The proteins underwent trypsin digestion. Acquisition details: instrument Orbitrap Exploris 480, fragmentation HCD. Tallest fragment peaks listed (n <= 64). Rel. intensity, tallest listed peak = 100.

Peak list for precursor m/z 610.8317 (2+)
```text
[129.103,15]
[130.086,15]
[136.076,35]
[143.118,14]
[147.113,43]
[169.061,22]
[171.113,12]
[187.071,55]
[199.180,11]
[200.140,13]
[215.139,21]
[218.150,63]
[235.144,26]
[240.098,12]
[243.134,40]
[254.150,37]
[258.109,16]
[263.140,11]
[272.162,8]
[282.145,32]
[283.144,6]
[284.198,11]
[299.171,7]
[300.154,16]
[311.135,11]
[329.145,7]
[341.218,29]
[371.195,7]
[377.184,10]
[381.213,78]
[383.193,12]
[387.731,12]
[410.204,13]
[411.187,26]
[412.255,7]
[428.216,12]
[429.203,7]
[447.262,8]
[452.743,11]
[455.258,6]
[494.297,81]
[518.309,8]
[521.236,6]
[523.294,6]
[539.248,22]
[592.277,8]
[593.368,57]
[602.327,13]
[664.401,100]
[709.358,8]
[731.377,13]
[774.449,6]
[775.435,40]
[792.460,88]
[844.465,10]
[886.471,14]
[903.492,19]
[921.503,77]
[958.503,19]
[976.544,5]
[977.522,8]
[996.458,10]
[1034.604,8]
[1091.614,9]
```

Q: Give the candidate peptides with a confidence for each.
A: {"EGLEQAVLYAK": 0.99}

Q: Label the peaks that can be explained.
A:
y6 664.401
y7 792.460
y4 494.297
y3 381.213
y8 921.503
y2 218.150
y5 593.368
b2 187.071
y1 147.113
y7-NH3 775.435
int. LE 243.134
imm Y 136.076
b3-H2O 282.145
b4-H2O 411.187
b2-H2O 169.061
b5-H2O 539.248
int. LE-CO 215.139
y8-H2O 903.492
b3 300.154
int. EQ 258.109
y1-NH3 130.086
y1-H2O 129.103
int. GL-CO 143.118
y2-H2O 200.140
int. EQ-H2O 240.098
int. GLEQ 428.216
int. GL 171.113
y8-NH3²⁺ 452.743
int. EQA-H2O 311.135
int. AVL 284.198
y10 1091.614
b7-H2O 709.358
int. AVLY 447.262
a3 272.162
int. EQA 329.145
int. LEQ 371.195
b4 429.203
int. QAVL 412.255
int. QAV 299.171

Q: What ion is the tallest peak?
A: At m/z 664.401: y6, corresponding to the last 6 residues (AVLYAK), charge 1+.

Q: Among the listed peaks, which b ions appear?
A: b2, b3 and b4.